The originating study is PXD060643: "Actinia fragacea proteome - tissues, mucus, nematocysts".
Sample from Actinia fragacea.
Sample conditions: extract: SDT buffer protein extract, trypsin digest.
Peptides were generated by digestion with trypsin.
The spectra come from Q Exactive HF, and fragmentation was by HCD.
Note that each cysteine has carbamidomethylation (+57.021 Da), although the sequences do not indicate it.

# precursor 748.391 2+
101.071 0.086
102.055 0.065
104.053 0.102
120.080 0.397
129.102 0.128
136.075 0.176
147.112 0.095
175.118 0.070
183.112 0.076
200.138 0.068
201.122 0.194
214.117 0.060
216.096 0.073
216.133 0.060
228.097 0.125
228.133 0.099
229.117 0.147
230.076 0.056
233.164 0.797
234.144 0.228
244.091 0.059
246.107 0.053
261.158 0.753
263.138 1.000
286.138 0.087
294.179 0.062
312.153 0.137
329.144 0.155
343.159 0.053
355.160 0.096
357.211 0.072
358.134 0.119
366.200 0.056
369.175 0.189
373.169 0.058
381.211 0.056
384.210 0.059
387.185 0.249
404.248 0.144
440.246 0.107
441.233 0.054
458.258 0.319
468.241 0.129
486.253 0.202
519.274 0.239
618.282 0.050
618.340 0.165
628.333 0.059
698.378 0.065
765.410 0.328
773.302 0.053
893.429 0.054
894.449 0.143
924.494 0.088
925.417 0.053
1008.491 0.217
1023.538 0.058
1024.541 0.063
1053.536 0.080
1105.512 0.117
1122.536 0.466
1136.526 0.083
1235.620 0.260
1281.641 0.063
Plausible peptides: {"LFINNEFVDAVSK": "99%"}
PTMs: none
Elemental formula: C69H106N16O21
Calculated monoisotopic mass: 1494.7718 Da
Matched intensity: 51%
Precursor neutral mass: 1494.767 Da
Residues whose order the peaks leave open: L1-F2, A10-V11
Identified fragments: y1 +K (147.112), y2 +S (234.144), y4 +AV (404.248), y5 +D (519.274), y6 +V (618.340), y7 +F (765.410), y8 +E (894.449), y9 +N (1008.491), y10 +N (1122.536), y11 +I (1235.620), b2 +LF (261.158), y1-H2O (129.102), y2-H2O (216.133), y10-NH3 (1105.512), a2 (233.164), internal IN-CO (200.138), internal NE-CO (216.096), internal IN (228.133), internal NE (244.091), internal VDA (286.138), internal NNE (358.134), internal DAVS (373.169), imm(E) (102.055), imm(F) (120.080)